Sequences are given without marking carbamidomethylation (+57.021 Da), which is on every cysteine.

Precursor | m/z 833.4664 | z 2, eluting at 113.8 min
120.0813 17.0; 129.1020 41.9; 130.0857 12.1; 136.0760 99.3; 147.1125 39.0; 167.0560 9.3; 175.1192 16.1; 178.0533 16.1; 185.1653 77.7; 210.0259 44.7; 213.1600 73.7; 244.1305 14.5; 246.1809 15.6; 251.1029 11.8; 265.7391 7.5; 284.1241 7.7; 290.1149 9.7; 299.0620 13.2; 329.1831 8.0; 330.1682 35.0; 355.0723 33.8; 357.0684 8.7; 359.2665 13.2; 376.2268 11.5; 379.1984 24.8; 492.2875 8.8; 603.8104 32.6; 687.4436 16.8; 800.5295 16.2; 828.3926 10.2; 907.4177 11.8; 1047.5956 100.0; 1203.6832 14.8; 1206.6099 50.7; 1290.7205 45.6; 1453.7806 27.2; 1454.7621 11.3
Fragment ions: y1 = 147.11, y2 = 246.18, y3 = 359.27, y6 = 687.44, y7 = 800.53, y9 = 1047.60, y11 = 1203.68, y12 = 1290.72, y13 = 1453.78, b2 = 213.16, b3 = 376.23, y1-H2O = 129.10, y1-NH3 = 130.09, a2 = 185.17, int. SGV = 244.13, int. YS = 251.10, int. ITN = 329.18, immonium Y = 136.08
Assignment: VLYSGVSCITNLIVK (prob. 99%)
Modified residues: only the fixed ones
Chemical formula: C75H128N18O22S
Error: +0.7 ppm
Bond coverage: 9 of 14
Neutral mass: 1664.918 Da
Order not fixed by the main ion series: V1-L2, G5-V6, S7-C8, T10-L12

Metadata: Peptides were produced with trypsin as the protease. Mass spectrometer used: Q Exactive.